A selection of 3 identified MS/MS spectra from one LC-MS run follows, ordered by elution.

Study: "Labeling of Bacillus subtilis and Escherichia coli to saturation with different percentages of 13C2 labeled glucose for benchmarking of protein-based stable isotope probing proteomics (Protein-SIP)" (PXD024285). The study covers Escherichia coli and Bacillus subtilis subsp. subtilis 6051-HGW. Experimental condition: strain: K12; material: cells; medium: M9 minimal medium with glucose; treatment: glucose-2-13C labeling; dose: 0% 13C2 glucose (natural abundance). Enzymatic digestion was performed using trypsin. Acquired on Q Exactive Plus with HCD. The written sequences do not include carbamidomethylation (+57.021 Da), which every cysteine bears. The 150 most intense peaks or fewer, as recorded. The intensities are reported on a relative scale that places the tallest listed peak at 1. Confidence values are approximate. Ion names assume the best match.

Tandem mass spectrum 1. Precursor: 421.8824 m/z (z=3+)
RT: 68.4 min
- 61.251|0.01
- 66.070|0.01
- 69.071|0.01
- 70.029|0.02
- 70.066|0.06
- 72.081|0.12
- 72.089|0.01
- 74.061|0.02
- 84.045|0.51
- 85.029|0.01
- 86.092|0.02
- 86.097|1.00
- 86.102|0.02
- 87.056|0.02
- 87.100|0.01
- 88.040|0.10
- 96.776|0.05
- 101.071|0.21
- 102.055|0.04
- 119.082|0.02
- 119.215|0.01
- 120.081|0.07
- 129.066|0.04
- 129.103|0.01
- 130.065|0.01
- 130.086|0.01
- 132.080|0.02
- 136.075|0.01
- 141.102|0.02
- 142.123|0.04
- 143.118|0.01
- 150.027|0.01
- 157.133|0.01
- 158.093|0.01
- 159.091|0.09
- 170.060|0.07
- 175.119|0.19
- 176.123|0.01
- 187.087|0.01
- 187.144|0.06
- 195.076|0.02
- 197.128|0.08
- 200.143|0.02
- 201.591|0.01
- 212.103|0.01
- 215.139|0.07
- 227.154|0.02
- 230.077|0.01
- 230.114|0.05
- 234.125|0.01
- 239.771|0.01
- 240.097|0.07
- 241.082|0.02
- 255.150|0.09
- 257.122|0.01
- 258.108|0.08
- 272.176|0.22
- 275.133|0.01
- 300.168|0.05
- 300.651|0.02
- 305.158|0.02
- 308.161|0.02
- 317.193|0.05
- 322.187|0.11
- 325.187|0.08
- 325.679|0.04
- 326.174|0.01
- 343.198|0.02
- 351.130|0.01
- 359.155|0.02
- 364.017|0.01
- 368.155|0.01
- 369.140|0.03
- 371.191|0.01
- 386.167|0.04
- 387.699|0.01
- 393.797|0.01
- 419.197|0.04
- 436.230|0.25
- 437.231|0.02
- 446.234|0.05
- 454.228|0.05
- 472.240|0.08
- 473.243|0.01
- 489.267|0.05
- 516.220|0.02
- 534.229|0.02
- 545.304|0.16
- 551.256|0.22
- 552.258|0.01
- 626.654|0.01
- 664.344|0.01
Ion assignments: {"175.119": "y1 +R", "322.187": "y2 +F", "436.230": "y3 +N", "551.256": "y4 +D", "664.344": "y5 +L", "215.139": "b2 +LT", "343.198": "b3 +Q", "472.240": "b4 +E", "158.093": "y1-NH3", "305.158": "y2-NH3", "534.229": "y4-NH3", "387.699": "y6-H2O++", "197.128": "b2-H2O", "325.187": "b3-H2O", "326.174": "b3-NH3", "454.228": "b4-H2O", "187.144": "a2", "212.103": "int. TQ-H2O", "230.077": "int. DN", "230.114": "int. TQ", "240.097": "int. QE-H2O", "258.108": "int. QE", "359.155": "int. TQE", "368.155": "int. QEQ-H2O", "371.191": "int. EQL", "386.167": "int. QEQ", "74.061": "imm(T)", "84.045": "imm(E-H2O)", "86.097": "imm(L/I)", "87.056": "imm(N)", "88.040": "imm(D)", "101.071": "imm(Q)", "102.055": "imm(E)", "120.081": "imm(F)", "87.100": "imm(L/I) 13C", "176.123": "y1 13C", "437.231": "y3 13C", "473.243": "b4 13C", "552.258": "y4 13C"}
Candidates:
* LTQEQLDNFR (confident, 99%)
Mass error: -0.1 ppm
Bonds covered: 8 of 9
Taxon: Escherichia coli
Order not fixed by the main ion series: L1-T2

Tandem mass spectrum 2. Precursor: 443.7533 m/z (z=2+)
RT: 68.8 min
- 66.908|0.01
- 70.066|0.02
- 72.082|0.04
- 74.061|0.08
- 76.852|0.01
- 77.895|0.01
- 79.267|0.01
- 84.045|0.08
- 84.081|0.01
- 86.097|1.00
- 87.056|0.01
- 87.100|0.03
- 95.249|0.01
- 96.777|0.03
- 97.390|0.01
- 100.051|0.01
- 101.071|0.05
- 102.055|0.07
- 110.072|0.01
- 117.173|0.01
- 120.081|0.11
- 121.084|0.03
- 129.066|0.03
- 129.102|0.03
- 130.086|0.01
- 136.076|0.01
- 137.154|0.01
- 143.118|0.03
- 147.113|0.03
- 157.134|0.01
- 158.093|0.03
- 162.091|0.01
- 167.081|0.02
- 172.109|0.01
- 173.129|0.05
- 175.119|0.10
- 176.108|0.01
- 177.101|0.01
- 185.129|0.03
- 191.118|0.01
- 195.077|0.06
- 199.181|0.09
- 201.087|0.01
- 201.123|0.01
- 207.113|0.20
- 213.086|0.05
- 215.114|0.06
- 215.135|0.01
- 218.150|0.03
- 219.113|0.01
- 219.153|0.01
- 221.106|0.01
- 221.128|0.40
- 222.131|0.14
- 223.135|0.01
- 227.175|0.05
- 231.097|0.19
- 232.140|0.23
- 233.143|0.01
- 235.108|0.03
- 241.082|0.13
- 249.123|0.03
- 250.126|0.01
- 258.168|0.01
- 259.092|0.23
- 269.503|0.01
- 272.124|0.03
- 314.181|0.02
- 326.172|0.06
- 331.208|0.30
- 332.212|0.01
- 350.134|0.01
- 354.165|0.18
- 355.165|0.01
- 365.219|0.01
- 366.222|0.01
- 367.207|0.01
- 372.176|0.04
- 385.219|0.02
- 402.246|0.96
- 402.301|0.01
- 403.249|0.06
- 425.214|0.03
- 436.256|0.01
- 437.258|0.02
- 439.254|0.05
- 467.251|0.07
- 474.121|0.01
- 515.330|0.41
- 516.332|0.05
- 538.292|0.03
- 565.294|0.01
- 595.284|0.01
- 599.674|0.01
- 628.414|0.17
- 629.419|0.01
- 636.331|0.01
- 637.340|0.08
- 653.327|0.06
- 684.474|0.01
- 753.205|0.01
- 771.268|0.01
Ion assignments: {"175.119": "y1 +R", "232.140": "y2 +G", "331.208": "y3 +V", "402.246": "y4 +A", "515.330": "y5 +L", "258.168": "y5++", "628.414": "y6 +L", "259.092": "b2 +EE", "372.176": "b3 +L", "158.093": "y1-NH3", "215.114": "y2-NH3", "314.181": "y3-NH3", "385.219": "y4-NH3", "241.082": "b2-H2O", "354.165": "b3-H2O", "467.251": "b4-H2O", "538.292": "b5-H2O", "102.055": "a1", "231.097": "a2", "157.134": "int. LA-CO", "185.129": "int. LA", "199.181": "int. LL-CO", "227.175": "int. LL", "72.082": "imm(V)", "84.045": "imm(E-H2O)", "86.097": "imm(L/I)", "87.100": "imm(L/I) 13C", "233.143": "y2 13C", "332.212": "y3 13C", "403.249": "y4 13C", "516.332": "y5 13C", "629.419": "y6 13C"}
Candidates:
* EELLAVGR (confident, 99%)
Mass error: +0.1 ppm
Bonds covered: 6 of 7
Taxon: Escherichia coli
Order not fixed by the main ion series: none

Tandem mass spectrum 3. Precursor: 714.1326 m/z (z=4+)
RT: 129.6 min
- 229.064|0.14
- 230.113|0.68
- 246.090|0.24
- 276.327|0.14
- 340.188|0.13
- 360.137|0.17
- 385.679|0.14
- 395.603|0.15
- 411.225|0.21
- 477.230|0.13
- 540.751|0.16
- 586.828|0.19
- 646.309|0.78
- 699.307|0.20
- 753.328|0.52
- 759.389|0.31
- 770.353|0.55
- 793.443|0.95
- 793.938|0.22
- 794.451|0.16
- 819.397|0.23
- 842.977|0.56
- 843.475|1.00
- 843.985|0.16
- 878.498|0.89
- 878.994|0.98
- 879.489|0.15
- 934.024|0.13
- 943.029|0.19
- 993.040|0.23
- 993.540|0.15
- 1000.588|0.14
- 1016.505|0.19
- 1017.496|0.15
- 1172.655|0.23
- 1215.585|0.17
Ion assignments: {"646.309": "y6", "759.389": "y7 +L", "1172.655": "y11", "586.828": "y11++", "793.443": "y15++", "842.977": "y16++ +V", "878.498": "y17++ +A", "993.040": "y19++ +TQ", "246.090": "b2 +MN", "360.137": "b3 +N", "699.307": "b6 +PLE", "770.353": "b7 +A", "934.024": "y18-NH3++", "229.064": "b2-NH3", "753.328": "b7-NH3", "230.113": "int. TQ", "340.188": "int. PLE", "411.225": "int. PLEA", "793.938": "y15++ 13C", "843.475": "y16++ 13C", "878.994": "y17++ 13C", "879.489": "y17++ 13C2", "993.540": "y19++ 13C"}
Candidates:
* MNNPLEAVTQAVNSLVTALKLPDESAK (probable, 90%)
Mass error: +2.1 ppm
Bonds covered: 11 of 26
Taxon: Escherichia coli
Order not fixed by the main ion series: M1-N2, P4-E6, T9-Q10, N13-V16, T17-K20, P22-K27